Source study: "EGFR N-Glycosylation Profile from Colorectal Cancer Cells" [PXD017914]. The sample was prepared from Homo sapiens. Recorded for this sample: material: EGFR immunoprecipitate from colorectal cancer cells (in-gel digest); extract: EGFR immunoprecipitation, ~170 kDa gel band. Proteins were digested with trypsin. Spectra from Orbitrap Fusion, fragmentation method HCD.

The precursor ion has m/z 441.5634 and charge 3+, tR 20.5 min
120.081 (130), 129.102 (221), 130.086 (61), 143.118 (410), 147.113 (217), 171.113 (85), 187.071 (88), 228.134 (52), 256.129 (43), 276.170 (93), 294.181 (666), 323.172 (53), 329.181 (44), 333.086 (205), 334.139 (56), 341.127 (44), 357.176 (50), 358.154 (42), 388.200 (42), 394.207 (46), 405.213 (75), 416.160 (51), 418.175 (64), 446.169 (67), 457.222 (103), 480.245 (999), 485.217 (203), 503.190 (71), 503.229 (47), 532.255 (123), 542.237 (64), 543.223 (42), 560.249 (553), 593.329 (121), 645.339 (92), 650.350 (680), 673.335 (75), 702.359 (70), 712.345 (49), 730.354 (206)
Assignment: KVC[Carbamidomethyl]N[Deamidated]GIGIGEFK (prob. 0.98)
PTMs: carbamidomethylation on C3 and deamidation on N4; Calculated mass: 1321.6700 Da; Precursor error: -1.2 ppm; Backbone bonds with an ion: 8 of 11; Taxon: Homo sapiens; Precursor neutral mass: 1321.668 Da
Identified fragments:
120.081 imm F
129.102 y1-H2O
130.086 y1-NH3
143.118 int GI-CO
147.113 y1
171.113 int GI
187.071 int GE
228.134 int GIG
276.170 y2-H2O
294.181 y2
333.086 int C[Carbamidomethyl]N[Deamidated]G
334.139 int GEF
357.176 int GIGE
388.200 b3
405.213 y3-H2O
446.169 int C[Carbamidomethyl]N[Deamidated]GI
480.245 y4
485.217 b4-H2O
503.229 b4
532.255 a5
542.237 b5-H2O
543.223 b5-NH3
560.249 b5
593.329 y5
645.339 a6
650.350 y6
673.335 b6
702.359 a7
712.345 b7-H2O
730.354 b7